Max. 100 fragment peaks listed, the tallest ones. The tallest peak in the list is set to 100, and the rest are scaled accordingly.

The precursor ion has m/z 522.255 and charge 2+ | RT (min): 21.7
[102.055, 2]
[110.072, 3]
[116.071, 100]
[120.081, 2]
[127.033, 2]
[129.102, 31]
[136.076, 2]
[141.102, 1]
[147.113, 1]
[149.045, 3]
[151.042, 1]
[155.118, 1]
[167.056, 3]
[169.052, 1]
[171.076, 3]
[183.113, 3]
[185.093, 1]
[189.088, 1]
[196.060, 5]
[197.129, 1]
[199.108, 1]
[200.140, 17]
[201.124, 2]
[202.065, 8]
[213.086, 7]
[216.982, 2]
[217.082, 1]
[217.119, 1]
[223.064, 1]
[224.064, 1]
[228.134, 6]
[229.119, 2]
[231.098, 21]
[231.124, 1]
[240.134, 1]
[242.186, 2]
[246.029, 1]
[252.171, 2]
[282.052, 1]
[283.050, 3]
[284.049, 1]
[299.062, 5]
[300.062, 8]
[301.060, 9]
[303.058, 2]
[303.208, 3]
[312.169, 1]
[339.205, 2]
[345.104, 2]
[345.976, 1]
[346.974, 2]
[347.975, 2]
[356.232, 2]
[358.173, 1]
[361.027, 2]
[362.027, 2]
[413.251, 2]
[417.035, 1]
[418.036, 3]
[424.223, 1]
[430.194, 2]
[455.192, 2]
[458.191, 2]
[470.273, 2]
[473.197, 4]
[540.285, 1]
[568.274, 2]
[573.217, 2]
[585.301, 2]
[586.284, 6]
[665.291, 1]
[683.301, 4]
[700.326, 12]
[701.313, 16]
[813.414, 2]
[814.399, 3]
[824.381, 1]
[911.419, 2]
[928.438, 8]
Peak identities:
* 116.071 = y1
* 231.098 = y2
* 228.134 = b2
* 356.232 = b3
* 413.251 = b4
* 470.273 = b5
* 585.301 = b6
* 700.326 = b7
* 813.414 = b8
* 928.438 = b9
* 213.086 = y2-H2O
* 339.205 = b3-NH3
* 568.274 = b6-NH3
* 683.301 = b7-NH3
* 911.419 = b9-NH3
* 200.140 = a2
* 201.124 = internal-DL-CO
* 229.119 = internal-DL
* 242.186 = internal-LK
* 345.104 = internal-GGDD
* 358.173 = internal-KGGD
Rank 1: NLKGGDDLDP (prob. 99%)
PTMs: none | Chemical formula: C43H70N12O18 | Matched intensity: 53% | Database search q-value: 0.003 | Order not fixed by the main ion series: N1-L2

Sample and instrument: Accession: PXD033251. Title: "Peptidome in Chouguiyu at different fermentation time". Sample from Siniperca chuatsi. Sample conditions: material: fermented fish (Chouguiyu); treatment: spontaneous fermentation; time: 8 days fermentation; extract: peptide extract (0.01 M HCl, ethanol deproteinised). Was there a digestion step? No, the peptides were measured without protease treatment. Spectra from Q Exactive HF, fragmentation method HCD.